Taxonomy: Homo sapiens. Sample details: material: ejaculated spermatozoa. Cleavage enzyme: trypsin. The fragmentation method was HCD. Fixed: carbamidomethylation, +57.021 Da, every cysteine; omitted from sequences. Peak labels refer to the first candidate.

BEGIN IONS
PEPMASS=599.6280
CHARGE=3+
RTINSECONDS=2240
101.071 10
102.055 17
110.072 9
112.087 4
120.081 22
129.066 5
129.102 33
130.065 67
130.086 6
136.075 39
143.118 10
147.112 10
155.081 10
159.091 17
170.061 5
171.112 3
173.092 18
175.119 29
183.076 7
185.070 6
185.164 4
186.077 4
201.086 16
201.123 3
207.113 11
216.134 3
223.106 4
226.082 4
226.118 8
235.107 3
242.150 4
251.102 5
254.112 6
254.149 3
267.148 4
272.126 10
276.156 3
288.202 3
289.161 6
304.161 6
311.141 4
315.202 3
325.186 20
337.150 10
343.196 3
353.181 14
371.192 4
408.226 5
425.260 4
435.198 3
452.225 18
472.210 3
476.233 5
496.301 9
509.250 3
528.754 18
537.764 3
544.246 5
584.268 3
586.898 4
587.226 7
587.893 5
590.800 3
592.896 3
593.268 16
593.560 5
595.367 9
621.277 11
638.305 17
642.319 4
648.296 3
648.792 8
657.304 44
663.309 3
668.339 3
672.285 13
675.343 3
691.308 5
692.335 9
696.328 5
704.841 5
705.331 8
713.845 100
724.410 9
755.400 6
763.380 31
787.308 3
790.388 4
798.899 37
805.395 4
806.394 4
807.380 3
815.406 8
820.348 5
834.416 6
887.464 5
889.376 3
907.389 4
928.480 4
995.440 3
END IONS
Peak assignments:
  713.845 y11^2+
  657.304 y10^2+
  798.899 y13^2+
  763.380 y12^2+
  175.119 y1
  173.092 a2
  528.754 y8^2+
  102.055 a1
  201.086 b2
  353.181 b4-H2O
  672.285 y5
  143.118 internal AV-CO
  101.071 imm. Q
  272.126 b3
  110.072 imm. H
  705.331 y11-NH3^2+
  648.792 y10-NH3^2+
  183.076 b2-H2O
  834.416 y14^2+
  254.112 b3-H2O
  304.161 y2
  704.841 y11-H2O^2+
  112.087 imm. R-NH3
  790.388 y13-NH3^2+
  242.150 internal LQ
  371.192 b4
  787.308 y6
  648.296 y10-H2O^2+
  171.112 internal AV
  472.210 y7^2+
  343.196 a4
  584.268 y9-H2O^2+
Peptide call: EAAVLQEIRDHCAER
Match probability: 99%
PTMs: only the fixed ones; Calculated monoisotopic mass: 1795.8635 Da; Protein: Interferon-inducible GTPase 5 (IRGC, Q6NXR0); Measured neutral mass: 1795.862 Da; Stretches of unproven order: Q6-E7, H11-A13